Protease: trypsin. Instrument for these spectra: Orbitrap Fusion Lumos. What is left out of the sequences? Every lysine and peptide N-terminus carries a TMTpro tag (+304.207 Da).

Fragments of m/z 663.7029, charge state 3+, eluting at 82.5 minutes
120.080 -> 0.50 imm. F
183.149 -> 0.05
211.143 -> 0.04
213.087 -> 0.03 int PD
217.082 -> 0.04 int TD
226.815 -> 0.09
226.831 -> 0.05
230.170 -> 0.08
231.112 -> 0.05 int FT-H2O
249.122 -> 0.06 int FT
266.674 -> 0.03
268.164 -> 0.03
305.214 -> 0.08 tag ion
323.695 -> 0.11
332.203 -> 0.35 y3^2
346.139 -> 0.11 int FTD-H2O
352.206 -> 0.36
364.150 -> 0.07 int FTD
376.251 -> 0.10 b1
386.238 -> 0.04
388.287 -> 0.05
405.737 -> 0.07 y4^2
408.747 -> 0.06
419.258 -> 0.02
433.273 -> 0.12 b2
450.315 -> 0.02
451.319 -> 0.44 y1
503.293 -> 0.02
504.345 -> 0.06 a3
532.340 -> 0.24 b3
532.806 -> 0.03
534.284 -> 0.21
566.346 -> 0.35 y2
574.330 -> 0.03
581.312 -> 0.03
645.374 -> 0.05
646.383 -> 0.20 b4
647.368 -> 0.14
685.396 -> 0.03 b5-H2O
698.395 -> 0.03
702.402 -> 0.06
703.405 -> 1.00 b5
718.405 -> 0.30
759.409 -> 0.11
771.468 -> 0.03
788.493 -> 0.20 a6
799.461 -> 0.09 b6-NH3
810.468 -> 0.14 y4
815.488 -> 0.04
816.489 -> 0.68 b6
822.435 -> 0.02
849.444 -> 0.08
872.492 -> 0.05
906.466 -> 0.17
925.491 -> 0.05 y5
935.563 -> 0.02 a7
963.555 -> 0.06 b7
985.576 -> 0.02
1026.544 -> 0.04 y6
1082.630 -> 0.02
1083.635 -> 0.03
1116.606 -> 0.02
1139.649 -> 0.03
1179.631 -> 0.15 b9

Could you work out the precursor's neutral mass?
With 1.00728 as the proton mass, (m/z − 1.00728) × 3 = 1988.087 Da.

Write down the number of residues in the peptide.
Residue count: 13.

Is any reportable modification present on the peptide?
No reportable modification.

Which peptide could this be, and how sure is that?
AGVNGLFTDFPDK (confident, 99%)

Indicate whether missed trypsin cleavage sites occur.
There are none.

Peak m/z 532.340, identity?
At m/z 532.340: b3, corresponding to the first 3 residues (AGV), charge 1+.

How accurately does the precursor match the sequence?
From the calculated m/z, 663.7028, an error of +0.2 ppm follows.

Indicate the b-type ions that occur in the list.
b1, b2, b3, b4, b5, b6, b7 and b9.